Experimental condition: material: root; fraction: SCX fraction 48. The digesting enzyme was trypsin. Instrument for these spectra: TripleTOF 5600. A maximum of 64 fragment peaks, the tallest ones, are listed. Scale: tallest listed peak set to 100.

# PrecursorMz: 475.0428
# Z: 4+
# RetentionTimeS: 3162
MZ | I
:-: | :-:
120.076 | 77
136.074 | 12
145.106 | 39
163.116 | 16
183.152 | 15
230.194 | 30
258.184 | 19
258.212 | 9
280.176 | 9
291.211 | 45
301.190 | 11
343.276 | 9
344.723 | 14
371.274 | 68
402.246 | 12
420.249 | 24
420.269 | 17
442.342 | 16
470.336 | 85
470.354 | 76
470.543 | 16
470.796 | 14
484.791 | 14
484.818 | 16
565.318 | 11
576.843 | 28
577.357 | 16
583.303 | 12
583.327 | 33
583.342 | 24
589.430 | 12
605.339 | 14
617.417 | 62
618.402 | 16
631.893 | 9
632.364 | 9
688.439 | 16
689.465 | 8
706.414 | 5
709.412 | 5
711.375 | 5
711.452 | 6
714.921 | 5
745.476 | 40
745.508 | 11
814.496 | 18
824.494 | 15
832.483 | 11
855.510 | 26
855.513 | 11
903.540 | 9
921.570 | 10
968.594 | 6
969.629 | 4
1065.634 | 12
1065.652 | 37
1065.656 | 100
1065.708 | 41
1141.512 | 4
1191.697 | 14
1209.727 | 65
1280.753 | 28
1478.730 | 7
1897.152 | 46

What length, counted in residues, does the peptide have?
The peptide is 13 residues long.

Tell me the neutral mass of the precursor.
The expression (m/z − 1.00728) × 4 evaluates to 1896.142 Da.

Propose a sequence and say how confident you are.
{"(itraq4)-IIVFAGSPIK(itraq4)YEK(itraq4)": "very strong"}

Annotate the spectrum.
136.074	immonium Y
230.194	a1
291.211	y1
371.274	b2
402.246	y2-H2O
442.342	a3
470.354	b3
470.543	precursor-H2O^4
470.796	precursor-NH3^4
565.318	y3-H2O
576.843	y7^2
583.327	y3
617.417	b4
632.364	y9-NH3^2
688.439	b5
745.476	b6
814.496	b7-H2O
855.513	y4
968.594	y5
1065.656	y6
1191.697	y8-H2O
1209.727	y8
1280.753	y9
1897.152	precursor

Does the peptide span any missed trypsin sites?
1 (after K10).

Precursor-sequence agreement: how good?
Calculated m/z: 475.0435; error: -1.5 ppm.

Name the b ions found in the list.
b2, b3, b4, b5 and b6.

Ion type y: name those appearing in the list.
y1, y3, y4, y5, y6, y7, y8 and y9.